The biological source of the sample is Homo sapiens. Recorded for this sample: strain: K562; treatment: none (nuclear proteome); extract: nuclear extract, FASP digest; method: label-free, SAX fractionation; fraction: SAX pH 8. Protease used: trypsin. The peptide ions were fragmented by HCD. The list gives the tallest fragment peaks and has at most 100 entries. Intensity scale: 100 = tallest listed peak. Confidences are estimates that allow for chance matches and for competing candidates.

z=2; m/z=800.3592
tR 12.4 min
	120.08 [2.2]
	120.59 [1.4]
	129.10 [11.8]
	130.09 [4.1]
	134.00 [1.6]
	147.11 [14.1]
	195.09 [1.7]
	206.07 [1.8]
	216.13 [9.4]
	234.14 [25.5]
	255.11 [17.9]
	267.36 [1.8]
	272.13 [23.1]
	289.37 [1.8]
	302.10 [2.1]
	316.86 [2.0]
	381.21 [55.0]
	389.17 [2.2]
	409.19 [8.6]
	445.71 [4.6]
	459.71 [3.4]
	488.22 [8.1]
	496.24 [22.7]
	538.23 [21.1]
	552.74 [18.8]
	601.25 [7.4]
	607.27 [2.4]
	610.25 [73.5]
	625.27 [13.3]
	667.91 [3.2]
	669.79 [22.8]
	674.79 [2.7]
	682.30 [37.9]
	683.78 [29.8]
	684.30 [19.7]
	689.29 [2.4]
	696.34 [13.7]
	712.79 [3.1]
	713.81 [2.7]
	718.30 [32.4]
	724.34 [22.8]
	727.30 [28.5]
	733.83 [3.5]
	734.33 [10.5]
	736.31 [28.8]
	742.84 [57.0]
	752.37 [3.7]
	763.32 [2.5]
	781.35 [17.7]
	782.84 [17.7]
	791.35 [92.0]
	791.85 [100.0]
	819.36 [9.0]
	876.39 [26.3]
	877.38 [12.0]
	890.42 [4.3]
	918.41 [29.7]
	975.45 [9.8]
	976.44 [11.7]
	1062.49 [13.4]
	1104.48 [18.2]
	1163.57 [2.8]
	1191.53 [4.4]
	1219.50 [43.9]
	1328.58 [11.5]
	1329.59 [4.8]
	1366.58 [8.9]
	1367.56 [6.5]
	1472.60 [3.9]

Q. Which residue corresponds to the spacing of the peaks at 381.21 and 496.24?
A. Gap: 115.03 | Match: aspartate (D) | Residue mass: 115.03

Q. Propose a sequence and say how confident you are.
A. DRHESVGHGEDFSK, 99%

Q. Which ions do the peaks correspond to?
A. immonium F = 120.08; y1-H2O = 129.10; y1-NH3 = 130.09; y1 = 147.11; int. GH = 195.09; y2-H2O = 216.13; y2 = 234.14; b2-NH3 = 255.11; b2 = 272.13; int. GED = 302.10; y3 = 381.21; b3 = 409.19; b8++ = 459.71; b9++ = 488.22; y4 = 496.24; b4 = 538.23; b10++ = 552.74; b11-H2O++ = 601.25; b11++ = 610.25; b5 = 625.27; b12-H2O++ = 674.79; y6 = 682.30; b12++ = 683.78; a6 = 696.34; b13-H2O++ = 718.30; b6 = 724.34; b13++ = 727.30; y13-NH3++ = 734.33; y13++ = 742.84; b7 = 781.35; prec-H2O++ = 791.35; prec-NH3++ = 791.85; y7 = 819.36; y8 = 876.39; a8 = 890.42; b8 = 918.41; y10 = 1062.49; b10 = 1104.48; y11 = 1191.53; b11 = 1219.50; y12 = 1328.58; b12 = 1366.58

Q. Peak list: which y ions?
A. y1, y2, y3, y4, y6, y7, y8, y10, y11, y12 and y13.

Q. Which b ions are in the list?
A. b2, b3, b4, b5, b6, b7, b8, b9, b10, b11, b12 and b13.

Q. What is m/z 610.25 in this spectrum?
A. The ion at m/z 610.25 is b11++, corresponding to the first 11 residues (DRHESVGHGED), charge 2+.

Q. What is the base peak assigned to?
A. The peak at m/z 791.85 is prec-NH3++: the whole peptide after loss of ammonia.